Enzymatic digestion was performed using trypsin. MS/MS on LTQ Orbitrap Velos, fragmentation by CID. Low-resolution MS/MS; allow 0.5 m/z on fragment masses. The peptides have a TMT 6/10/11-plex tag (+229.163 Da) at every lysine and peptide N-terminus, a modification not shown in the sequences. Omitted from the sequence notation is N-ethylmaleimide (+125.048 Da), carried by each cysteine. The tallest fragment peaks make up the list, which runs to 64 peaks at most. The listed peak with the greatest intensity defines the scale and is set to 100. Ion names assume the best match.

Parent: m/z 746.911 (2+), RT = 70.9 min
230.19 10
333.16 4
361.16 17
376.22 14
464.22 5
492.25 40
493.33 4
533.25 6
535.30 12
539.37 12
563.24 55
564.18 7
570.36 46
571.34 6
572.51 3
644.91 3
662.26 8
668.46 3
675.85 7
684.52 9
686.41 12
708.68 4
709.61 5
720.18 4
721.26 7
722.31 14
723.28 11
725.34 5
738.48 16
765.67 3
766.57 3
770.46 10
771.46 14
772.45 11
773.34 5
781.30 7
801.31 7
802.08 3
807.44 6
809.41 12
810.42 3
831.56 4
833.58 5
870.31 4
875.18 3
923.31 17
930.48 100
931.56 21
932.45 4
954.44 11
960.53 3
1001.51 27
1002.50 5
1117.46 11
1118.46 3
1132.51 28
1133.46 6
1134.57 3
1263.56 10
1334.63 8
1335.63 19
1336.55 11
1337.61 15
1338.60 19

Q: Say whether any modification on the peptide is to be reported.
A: The answer is no.

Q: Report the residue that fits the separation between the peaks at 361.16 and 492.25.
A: A residue mass of 131.04, that of methionine (M), matches the observed gap of 131.09.

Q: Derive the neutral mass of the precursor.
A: The calculation (m/z − 1.00728) × 2 returns 1491.807 Da.

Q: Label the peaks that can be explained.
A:
y1 376.22
y2 539.37
y3 686.41
y4 833.58
y5 930.48
y6 1001.51
y7 1132.51
b1 361.16
b2 492.25
b3 563.24
b5 807.44
b6 954.44
b7 1117.46
a1 333.16
a2 464.22
a3 535.30
b2 M+1 493.33
b3 M+1 564.18
y5 M+1 931.56
y6 M+1 1002.50
b7 M+1 1118.46
y7 M+1 1133.46

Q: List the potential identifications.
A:
#1 MMAPFFYK - 0.99

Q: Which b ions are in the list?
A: b1, b2, b3, b5, b6 and b7.

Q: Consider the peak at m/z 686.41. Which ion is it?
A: The peak at m/z 686.41 is the ion y3, which here means the last 3 residues (FYK), charge 1+.

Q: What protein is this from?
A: Plasma protease C1 inhibitor (Serping1, P97290), residues 313 to 320.

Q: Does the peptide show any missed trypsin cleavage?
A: No missed cleavages.